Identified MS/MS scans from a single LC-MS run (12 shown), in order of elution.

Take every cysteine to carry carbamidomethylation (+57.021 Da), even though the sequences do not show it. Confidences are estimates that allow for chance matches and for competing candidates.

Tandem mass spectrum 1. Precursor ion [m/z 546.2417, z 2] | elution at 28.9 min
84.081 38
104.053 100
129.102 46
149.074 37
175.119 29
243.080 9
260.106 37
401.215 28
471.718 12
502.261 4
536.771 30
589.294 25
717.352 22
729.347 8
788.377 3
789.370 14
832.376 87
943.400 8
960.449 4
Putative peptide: MQDQSTPER (confidence 99%)
Modifications: none | Explained intensity: 65%
Fragment annotation: 175.12 -> y1, 401.22 -> y3, 502.26 -> y4, 589.29 -> y5, 717.35 -> y6, 832.38 -> y7, 260.11 -> b2, 471.72 -> y8-H2O 2+, 243.08 -> b2-NH3, 104.05 -> M immonium

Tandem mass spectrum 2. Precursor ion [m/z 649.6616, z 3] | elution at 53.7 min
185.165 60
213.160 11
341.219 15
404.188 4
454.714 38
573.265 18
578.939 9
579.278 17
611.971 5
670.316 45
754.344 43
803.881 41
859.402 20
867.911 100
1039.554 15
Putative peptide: LVQVAQREDTHGYSTSR (confidence 90%)
Modifications: none | Explained intensity: 95%
Fragment annotation: 670.32 -> y6, 404.19 -> y7 2+, 454.71 -> y8 2+, 754.34 -> y13 2+, 803.88 -> y14 2+, 867.91 -> y15 2+, 578.94 -> y15 3+, 213.16 -> b2, 341.22 -> b3, 1039.55 -> b9, 859.40 -> y15-NH3 2+, 185.17 -> a2, 579.28 -> y15 3+ M+1

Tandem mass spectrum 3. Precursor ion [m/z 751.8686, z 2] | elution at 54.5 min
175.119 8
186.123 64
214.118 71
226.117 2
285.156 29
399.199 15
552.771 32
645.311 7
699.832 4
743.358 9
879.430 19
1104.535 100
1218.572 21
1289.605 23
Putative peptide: NVANPQGFGEGKER (confidence 90%)
Modifications: none | Explained intensity: 99%
Fragment annotation: 175.12 -> y1, 879.43 -> y8, 1104.54 -> y10, 552.77 -> y10 2+, 1218.57 -> y11, 1289.61 -> y12, 645.31 -> y12 2+, 214.12 -> b2, 285.16 -> b3, 399.20 -> b4, 186.12 -> a2, 743.36 -> precursor-NH3 2+, 226.12 -> int. PQ

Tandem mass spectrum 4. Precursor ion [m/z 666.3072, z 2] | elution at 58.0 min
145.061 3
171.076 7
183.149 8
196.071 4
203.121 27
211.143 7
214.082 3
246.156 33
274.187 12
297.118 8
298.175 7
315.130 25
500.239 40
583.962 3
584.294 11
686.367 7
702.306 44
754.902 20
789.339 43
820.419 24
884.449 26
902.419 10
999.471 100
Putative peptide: GSSTPLSPDEDAR (confidence 99%)
Modifications: none | Explained intensity: 68%
Fragment annotation: 246.16 -> y2, 702.31 -> y6, 789.34 -> y7, 902.42 -> y8, 999.47 -> y9, 500.24 -> y9 2+, 145.06 -> b2, 214.08 -> b3-H2O, 315.13 -> b4-H2O, 183.15 -> int. PL-CO, 211.14 -> int. PL, 298.18 -> int. PLS

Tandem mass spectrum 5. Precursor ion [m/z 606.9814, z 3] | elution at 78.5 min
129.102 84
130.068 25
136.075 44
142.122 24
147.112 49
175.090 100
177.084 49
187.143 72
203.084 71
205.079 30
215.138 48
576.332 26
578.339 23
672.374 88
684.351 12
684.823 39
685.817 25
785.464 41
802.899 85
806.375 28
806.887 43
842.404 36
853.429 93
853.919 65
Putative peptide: ITGYQQDEVIGQRPSK (confidence 85%); ITGYQQDEVLGQRPSK (confidence 5%)
The I/L forms fit the peaks equally well.
Modifications: none | Explained intensity: 54%
Fragment annotation (best match): 147.11 -> y1, 672.37 -> y6, 785.46 -> y7, 802.90 -> y14 2+, 853.43 -> y15 2+, 215.14 -> b2, 806.38 -> b7, 129.10 -> y1-H2O, 684.35 -> y12-NH3 2+, 187.14 -> a2, 136.08 -> Y immonium

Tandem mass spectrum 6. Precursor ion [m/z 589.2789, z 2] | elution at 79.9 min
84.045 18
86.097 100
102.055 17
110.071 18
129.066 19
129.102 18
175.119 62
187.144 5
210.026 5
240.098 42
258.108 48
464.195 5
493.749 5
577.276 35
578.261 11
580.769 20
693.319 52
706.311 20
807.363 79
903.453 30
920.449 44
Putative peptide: EQITELCER (confidence 99%)
Modifications: only the fixed ones | Explained intensity: 75%
Fragment annotation: 175.12 -> y1, 464.20 -> y3, 577.28 -> y4, 706.31 -> y5, 807.36 -> y6, 920.45 -> y7, 258.11 -> b2, 240.10 -> b2-H2O, 102.06 -> a1, 580.77 -> precursor-NH3 2+, 84.05 -> E-H2O immonium, 86.10 -> L/I immonium

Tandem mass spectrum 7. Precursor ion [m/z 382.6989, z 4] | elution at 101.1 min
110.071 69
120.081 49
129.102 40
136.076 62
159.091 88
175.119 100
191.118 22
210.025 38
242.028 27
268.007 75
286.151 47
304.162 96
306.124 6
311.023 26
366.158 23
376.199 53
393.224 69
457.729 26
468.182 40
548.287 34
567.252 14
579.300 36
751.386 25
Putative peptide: KWLDAHYPNVER (confidence 90%)
Modifications: none | Explained intensity: 53%
Fragment annotation: 175.12 -> y1, 304.16 -> y2, 751.39 -> b6, 376.20 -> b6 2+, 457.73 -> b7 2+, 286.15 -> y2-H2O, 110.07 -> H immonium, 136.08 -> Y immonium, 159.09 -> W immonium

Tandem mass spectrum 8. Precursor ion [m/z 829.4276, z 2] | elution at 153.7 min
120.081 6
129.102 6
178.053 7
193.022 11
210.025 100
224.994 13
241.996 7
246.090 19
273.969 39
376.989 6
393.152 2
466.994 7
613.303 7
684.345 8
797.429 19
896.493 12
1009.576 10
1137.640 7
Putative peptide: MNFQQLVLASHNAGK (confidence 99%)
Modifications: none | Explained intensity: 34%
Fragment annotation: 613.30 -> y6, 684.35 -> y7, 797.43 -> y8, 896.49 -> y9, 1009.58 -> y10, 1137.64 -> y11, 246.09 -> b2, 393.15 -> b3, 129.10 -> y1-H2O, 120.08 -> F immonium

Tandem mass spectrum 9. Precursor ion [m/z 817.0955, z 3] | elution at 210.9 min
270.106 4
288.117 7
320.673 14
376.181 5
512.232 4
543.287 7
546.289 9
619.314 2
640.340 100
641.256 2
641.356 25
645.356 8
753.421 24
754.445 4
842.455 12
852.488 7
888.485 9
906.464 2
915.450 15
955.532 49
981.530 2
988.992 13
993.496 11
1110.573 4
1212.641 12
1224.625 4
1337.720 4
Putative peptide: ISLGIKQLEDDPFSNFVAVNDK (confidence 90%)
Modifications: none | Explained intensity: 14%
Fragment annotation: 376.18 -> y3, 546.29 -> y5, 645.36 -> y6, 906.46 -> y8, 993.50 -> y9, 619.31 -> y11 2+, 1212.64 -> b11

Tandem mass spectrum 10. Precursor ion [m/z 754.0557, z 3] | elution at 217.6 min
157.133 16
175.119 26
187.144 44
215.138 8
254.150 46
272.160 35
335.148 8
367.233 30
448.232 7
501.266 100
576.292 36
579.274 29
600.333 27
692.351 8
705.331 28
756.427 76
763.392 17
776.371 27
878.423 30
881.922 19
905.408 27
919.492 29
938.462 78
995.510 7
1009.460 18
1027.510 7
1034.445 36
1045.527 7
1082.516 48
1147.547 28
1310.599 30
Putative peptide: GITIILTTHYLEEAEQLCR (confidence 99%)
Modifications: only the fixed ones | Explained intensity: 56%
Fragment annotation: 175.12 -> y1, 335.15 -> y2, 448.23 -> y3, 576.29 -> y4, 705.33 -> y5, 776.37 -> y6, 905.41 -> y7, 1034.45 -> y8, 1147.55 -> y9, 1310.60 -> y10, 881.92 -> y14 2+, 938.46 -> y15 2+, 1045.53 -> y17 2+, 272.16 -> b3, 254.15 -> b3-H2O, 367.23 -> b4-H2O, 187.14 -> int. IT-CO, 215.14 -> int. IT

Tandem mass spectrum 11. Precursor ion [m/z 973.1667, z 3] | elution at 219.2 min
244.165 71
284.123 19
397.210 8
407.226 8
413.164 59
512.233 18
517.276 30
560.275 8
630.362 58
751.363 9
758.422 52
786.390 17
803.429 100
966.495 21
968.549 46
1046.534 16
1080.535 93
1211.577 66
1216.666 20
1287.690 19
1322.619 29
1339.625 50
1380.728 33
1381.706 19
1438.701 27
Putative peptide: FGLQAIQPLPDAEVVQMNYPVEAYPK (confidence 99%)
Modifications: none | Explained intensity: 90%
Fragment annotation: 244.17 -> y2, 407.23 -> y3, 803.43 -> y7, 966.50 -> y8, 1080.54 -> y9, 1211.58 -> y10, 1339.63 -> y11, 1438.70 -> y12, 517.28 -> b5, 630.36 -> b6, 758.42 -> b7, 968.55 -> b9, 1380.73 -> b13, 786.39 -> y7-NH3, 1322.62 -> y11-NH3, 284.12 -> int. PDA, 397.21 -> int. LPDA, 413.16 -> int. PDAE, 512.23 -> int. PDAEV

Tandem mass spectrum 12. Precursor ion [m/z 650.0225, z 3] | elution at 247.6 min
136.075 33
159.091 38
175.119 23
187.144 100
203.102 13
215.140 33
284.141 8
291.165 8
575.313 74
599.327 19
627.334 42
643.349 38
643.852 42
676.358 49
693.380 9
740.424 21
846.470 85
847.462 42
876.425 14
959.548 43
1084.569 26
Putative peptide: TTAAFTPWILGLTGGIGSGK (confidence 90%)
Modifications: none | Explained intensity: 65%
Fragment annotation: 291.17 -> y3, 575.31 -> y7, 676.36 -> y8, 846.47 -> y10, 959.55 -> y11, 203.10 -> b2, 876.43 -> b8, 1084.57 -> b10-H2O, 187.14 -> int. LT-CO, 215.14 -> int. LT, 284.14 -> int. PW, 159.09 -> W immonium

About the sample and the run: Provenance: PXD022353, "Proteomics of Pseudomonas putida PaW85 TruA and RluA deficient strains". The sample comes from Pseudomonas putida KT2440. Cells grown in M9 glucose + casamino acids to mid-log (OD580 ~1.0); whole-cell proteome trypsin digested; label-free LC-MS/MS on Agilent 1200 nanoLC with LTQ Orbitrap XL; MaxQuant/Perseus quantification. Recorded for this sample: strain: PaW85 (KT2440 isogenic); material: whole cells; genotype: truA deletion; medium: M9 glucose + casamino acids; time: mid-log phase. Enzyme: trypsin. The instrument was LTQ Orbitrap XL.